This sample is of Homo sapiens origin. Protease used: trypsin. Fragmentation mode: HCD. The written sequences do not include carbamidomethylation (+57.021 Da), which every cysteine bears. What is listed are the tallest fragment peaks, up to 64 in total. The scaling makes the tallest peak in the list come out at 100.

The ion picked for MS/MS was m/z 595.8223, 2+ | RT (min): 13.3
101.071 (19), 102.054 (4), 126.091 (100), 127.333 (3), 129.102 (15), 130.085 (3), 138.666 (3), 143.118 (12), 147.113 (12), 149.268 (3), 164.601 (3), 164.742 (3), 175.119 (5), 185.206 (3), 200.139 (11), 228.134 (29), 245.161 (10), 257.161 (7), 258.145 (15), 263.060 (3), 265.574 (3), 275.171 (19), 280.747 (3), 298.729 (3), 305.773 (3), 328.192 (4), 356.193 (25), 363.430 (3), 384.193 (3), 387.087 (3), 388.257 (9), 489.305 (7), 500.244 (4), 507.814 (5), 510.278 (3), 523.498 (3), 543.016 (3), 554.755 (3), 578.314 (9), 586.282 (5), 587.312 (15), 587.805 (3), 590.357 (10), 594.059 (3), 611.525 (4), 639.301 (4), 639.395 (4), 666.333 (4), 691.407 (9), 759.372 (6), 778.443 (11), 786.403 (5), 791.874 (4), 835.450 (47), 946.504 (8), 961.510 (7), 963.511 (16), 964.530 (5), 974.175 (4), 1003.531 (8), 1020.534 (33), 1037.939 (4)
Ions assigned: 147.113: y1 +K, 275.171: y2 +Q, 388.257: y3 +L, 489.305: y4 +T, 590.357: y5 +T, 691.407: y6 +T, 778.443: y7 +S, 835.450: y8 +G, 963.511: y9 +Q, 1020.534: y10 +G, 228.134: b2 +(ac)-KG, 356.193: b3 +Q, 500.244: b5 +GS, 129.102: y1-H2O, 130.085: y1-NH3, 257.161: y2-H2O, 258.145: y2-NH3, 143.118: a1, 200.139: a2, 328.192: a3, 587.312: p-NH3++, 101.071: imm(Q)
Candidates: {"(ac)-KGQGSTTTLQK": "98%"}
Elemental formula: C49H87N15O19
Monoisotopic mass: 1189.6303 Da
Mass error: -0.2 ppm
Explained intensity: 55%
Bond coverage: 10 of 10
From protein: Thyroglobulin (TG, P01266)
Location: 1680-1690